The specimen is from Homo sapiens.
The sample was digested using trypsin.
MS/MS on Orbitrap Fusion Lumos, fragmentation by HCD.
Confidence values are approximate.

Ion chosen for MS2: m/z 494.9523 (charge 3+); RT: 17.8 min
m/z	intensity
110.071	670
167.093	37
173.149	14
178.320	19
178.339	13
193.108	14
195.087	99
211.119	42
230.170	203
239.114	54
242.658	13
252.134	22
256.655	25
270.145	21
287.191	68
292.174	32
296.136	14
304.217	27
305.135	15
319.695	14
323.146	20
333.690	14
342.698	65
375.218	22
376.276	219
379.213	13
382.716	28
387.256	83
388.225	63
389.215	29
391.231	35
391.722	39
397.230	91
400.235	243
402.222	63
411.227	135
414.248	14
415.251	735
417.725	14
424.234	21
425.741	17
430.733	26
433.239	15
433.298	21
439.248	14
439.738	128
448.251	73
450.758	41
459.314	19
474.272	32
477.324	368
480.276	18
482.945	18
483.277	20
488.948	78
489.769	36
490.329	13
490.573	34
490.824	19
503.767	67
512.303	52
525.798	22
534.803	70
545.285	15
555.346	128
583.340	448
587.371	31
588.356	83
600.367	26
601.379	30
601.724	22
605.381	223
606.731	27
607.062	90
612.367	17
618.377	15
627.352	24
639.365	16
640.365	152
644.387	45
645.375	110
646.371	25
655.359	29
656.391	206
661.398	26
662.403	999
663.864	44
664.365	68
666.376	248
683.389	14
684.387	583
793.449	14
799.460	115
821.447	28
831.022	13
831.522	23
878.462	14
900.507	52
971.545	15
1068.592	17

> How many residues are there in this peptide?
Its length is 10 residues.

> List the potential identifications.
[TMT6plex]-GQPATHGQTK[TMT6plex]
Reliability: high, 99%

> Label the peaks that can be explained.
376.276 is y1, 477.324 is y2, 605.381 is y3, 662.403 is y4, 799.460 is y5, 400.235 is y5++, 900.507 is y6, 450.758 is y6++, 971.545 is y7, 1068.592 is y8, 534.803 is y8++, 287.191 is b1, 415.251 is b2, 512.303 is b3, 583.340 is b4, 684.387 is b5, 821.447 is b6, 411.227 is b6++, 878.462 is b7, 439.738 is b7++, 503.767 is b8++, 459.314 is y2-H2O, 587.371 is y3-H2O, 588.356 is y3-NH3, 644.387 is y4-H2O, 645.375 is y4-NH3, 391.231 is y5-H2O++, 391.722 is y5-NH3++, 525.798 is y8-H2O++, 666.376 is b5-H2O, 402.222 is b6-H2O++, 430.733 is b7-H2O++, 545.285 is b9-H2O++, 387.256 is a2, 555.346 is a4, 656.391 is a5, 793.449 is a6, 488.948 is parent-H2O+++, 167.093 is int(HG-CO), 195.087 is int(HG), 211.119 is int(TH-CO), 239.114 is int(TH), 252.134 is int(PAT-H2O), 270.145 is int(PAT), 296.136 is int(THG), 323.146 is int(HGQ), 110.071 is imm(H), 230.170 is intact tag